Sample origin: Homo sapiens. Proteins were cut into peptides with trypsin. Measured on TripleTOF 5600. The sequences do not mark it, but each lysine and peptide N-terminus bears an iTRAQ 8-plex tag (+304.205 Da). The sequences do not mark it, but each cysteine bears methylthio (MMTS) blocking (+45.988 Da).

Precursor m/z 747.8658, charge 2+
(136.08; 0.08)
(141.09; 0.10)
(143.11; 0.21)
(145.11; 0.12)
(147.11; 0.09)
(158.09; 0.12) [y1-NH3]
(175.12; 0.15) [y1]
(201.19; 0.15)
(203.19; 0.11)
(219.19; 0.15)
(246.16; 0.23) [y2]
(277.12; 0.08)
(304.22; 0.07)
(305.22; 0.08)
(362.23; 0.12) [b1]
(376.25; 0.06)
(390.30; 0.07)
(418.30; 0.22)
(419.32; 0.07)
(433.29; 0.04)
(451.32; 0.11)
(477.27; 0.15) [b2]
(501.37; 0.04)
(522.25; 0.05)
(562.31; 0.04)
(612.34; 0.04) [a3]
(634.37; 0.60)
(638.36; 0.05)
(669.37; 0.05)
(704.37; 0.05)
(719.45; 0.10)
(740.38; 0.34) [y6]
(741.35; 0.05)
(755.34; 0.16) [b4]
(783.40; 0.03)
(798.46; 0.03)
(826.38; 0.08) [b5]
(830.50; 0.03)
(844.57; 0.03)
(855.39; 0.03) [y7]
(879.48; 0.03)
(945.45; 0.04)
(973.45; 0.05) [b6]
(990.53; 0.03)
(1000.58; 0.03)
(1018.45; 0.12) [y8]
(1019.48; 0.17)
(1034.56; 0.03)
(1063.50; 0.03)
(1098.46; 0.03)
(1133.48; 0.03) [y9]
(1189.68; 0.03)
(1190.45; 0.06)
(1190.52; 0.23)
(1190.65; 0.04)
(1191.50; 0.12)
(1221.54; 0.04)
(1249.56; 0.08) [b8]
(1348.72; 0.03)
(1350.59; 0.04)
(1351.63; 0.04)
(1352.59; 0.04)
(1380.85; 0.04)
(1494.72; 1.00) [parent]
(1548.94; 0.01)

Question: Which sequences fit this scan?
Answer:
* GDYDAFFEAR | 0.99

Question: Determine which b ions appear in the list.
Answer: b1, b2, b4, b5, b6 and b8.